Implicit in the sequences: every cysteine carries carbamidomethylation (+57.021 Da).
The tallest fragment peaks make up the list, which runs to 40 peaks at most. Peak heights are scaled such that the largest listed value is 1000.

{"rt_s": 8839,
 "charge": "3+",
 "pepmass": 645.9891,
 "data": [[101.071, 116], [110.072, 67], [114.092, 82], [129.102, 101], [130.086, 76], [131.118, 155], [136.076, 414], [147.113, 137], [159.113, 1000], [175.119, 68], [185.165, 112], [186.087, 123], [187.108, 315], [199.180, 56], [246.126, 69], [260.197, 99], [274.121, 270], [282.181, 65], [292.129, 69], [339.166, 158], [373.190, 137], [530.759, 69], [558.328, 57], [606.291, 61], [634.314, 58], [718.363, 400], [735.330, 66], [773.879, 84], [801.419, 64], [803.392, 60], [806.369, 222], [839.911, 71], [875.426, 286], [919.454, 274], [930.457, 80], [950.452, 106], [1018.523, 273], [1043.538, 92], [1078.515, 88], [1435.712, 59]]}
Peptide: SVANEPASHLESAGYYLK
Probability: 0.99
Alternative assignments: none close
Modifications: none
Chemical formula: C86H130N22O29
Calculated monoisotopic mass: 1934.9374 Da
Precursor mass error: +4.2 ppm
Matched intensity: 58%
Protein: Beta-glucuronidase (GUSB, P08236)
Species: Homo sapiens
Fragment ions: imm(H) (110.072) | y(1)-H2O (129.102) | y(1)-NH3 (130.086) | imm(Y) (136.076) | y(1) (147.113) | a(2) (159.113) | internal AN (186.087) | b(2) (187.108) | y(2) (260.197) | internal AGY (292.129) | y(11)²⁺ (634.314) | y(13)²⁺ (718.363) | y(14)-H2O²⁺ (773.879) | y(7) (801.419) | y(15)²⁺ (839.911) | y(16)²⁺ (875.426) | y(8) (930.457) | y(9) (1043.538) | y(13) (1435.712)

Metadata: The sample analysed here came from Homo sapiens. Recorded for this sample: fraction: 04. Fragmentation technique: HCD.